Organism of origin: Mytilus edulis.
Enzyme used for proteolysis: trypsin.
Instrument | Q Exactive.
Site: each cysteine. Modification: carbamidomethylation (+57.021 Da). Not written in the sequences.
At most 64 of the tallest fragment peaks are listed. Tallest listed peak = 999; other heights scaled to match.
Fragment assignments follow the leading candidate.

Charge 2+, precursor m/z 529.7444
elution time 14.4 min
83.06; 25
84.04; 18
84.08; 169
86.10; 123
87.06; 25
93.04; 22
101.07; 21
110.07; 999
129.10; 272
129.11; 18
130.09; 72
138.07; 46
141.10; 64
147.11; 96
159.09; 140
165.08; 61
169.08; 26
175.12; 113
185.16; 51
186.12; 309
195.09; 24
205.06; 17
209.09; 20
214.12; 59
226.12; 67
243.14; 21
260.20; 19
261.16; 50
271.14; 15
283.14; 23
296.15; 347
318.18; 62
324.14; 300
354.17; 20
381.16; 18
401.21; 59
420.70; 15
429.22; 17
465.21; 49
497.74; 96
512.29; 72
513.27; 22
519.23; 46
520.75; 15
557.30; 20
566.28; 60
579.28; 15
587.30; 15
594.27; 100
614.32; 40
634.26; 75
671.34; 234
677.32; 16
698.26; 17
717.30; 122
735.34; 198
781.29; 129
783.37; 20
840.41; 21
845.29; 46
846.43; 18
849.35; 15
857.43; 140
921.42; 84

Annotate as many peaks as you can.
- y1, 147.11
- y2, 261.16
- y3, 318.18
- y4, 465.21
- y8, 735.34
- y9, 921.42
- b2, 324.14
- b3, 381.16
- b6, 594.27
- y1-18, 129.10
- y1-17, 130.09
- y2-18, 243.14
- y4-64, 401.21
- y6-64, 557.30
- y8-64, 671.34
- y9-64, 857.43
- b7-64, 677.32
- a2, 296.15
- a6, 566.28
- prec-64^2, 497.74
- int M(+15.99)G, 205.06
- int GGV, 214.12
- int GGGV, 271.14
- Imm-K-17, 84.08
- Imm-N, 87.06
- Imm-H, 110.07
- Imm-W, 159.09

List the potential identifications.
HWGGGVM(+15.99)GNK 99%